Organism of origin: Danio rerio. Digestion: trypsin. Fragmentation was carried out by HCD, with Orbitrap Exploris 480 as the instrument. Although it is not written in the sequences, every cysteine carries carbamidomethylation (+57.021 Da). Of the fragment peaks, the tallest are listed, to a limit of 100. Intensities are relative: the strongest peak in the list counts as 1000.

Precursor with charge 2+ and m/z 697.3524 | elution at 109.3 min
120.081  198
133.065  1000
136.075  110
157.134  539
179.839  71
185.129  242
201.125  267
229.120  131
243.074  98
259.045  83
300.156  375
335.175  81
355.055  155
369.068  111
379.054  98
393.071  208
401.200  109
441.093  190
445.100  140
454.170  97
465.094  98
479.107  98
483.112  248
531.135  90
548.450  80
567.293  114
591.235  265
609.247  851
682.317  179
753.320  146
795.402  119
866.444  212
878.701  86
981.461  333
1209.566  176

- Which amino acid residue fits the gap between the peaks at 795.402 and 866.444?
  The spacing comes out at 71.042. That corresponds to alanine (A), residue mass 71.037.

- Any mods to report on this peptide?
  Modifications to report: none.

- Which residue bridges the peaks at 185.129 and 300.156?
  The gap is 115.027, which matches aspartate (D), residue mass 115.027.

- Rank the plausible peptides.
  1) ALDLDALDNSHPI (prob. 0.99)

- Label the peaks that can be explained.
  a(2): 157.134
b(3): 300.156
y(9): 981.461
b(2): 185.129
y(8): 866.444
y(6): 682.317
y(11): 1209.566
y(7): 795.402
y(5): 567.293
internal DNSH: 454.170